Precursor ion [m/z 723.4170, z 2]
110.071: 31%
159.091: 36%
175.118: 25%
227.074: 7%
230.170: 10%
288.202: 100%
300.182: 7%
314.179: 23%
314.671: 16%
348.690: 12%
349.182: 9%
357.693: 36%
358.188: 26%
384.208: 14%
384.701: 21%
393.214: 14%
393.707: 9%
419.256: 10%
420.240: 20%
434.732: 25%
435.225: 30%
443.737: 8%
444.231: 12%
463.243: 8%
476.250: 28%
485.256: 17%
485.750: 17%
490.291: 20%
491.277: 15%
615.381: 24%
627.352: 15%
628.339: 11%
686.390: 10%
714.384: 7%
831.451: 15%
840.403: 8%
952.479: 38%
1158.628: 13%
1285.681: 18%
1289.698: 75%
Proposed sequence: (tmtpro)-GTVGPDVIDIR 0.90
Modified residues: a TMTpro tag on the N-terminus
Formula: C57[13C]7H109N15[15N]2O20
Theoretical neutral mass: 1444.8210 Da
Error: -1.1 ppm
Explained intensity: 21%
Bond coverage: 3 of 10
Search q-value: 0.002
Observed mass: 1444.819 Da
Residues the ladder does not order: G1-D6, V7-D9
Labelled peaks:
y1	175.118
y2	288.202
y5	615.381
b6	831.451
b9	1158.628

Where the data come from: The digest was prepared with trypsin. The measurements were made on Orbitrap Exploris 480. Fragment peaks have been charge-reduced to 1+ wherever their charge could be determined.